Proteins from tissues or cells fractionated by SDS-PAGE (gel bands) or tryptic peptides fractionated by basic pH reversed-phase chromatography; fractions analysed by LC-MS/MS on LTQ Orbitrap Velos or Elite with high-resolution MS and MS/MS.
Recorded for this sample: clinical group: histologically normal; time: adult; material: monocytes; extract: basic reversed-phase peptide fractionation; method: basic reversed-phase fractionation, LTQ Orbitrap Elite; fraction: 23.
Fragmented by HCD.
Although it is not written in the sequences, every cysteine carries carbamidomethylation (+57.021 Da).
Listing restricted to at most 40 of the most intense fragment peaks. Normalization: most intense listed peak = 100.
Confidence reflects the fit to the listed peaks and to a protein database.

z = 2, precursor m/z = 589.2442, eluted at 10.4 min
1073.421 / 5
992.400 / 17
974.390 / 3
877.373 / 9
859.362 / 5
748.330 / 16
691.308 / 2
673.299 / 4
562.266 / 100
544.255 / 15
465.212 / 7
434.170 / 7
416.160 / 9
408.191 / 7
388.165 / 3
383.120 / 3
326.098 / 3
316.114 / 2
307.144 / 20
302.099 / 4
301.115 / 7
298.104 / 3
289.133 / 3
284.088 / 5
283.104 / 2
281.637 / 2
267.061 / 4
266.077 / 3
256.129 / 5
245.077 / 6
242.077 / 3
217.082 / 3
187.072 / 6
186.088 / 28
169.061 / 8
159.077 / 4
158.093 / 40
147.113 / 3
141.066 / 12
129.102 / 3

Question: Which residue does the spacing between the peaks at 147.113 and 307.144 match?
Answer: The gap comes to 160.031. The residue that fits is cysteine (C) with carbamidomethylation, residue mass 160.031.

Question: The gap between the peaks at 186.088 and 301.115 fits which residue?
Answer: They sit 115.027 apart, and that matches aspartate (D) (residue mass 115.027).

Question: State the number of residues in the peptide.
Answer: 11 residues.

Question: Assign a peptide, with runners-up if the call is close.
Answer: NADEGEPGTCK
Estimated probability: 99%
Other candidates: none

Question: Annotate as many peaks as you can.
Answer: 129.10 (y1-H2O), 141.07 (int(GT-H2O)), 147.11 (y1), 158.09 (a2), 159.08 (int(GT)), 169.06 (b2-NH3), 186.09 (b2), 187.07 (int(AD)), 217.08 (int(DE-CO)), 245.08 (int(DE)), 256.13 (int(PGT)), 281.64 (y5²⁺), 283.10 (b3-H2O), 284.09 (b3-NH3), 289.13 (y2-H2O), 298.10 (int(ADE-H2O)), 301.12 (b3), 302.10 (int(DEG)), 307.14 (y2), 316.11 (int(ADE)), 408.19 (y3), 416.16 (int(PGTC)), 465.21 (y4), 544.26 (y5-H2O), 562.27 (y5), 673.30 (y6-H2O), 691.31 (y6), 748.33 (y7), 859.36 (y8-H2O), 877.37 (y8), 974.39 (y9-H2O), 992.40 (y9)

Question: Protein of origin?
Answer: NADH dehydrogenase [ubiquinone] flavoprotein 1, mitochondrial (NDUFV1, P49821), residues 116 to 126.

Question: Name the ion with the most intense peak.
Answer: The peak at m/z 562.266 is y5: the last 5 residues (PGTCK), charge 1+.

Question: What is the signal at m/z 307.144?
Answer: m/z 307.144 is due to y2, that is, the last 2 residues (CK), charge 1+.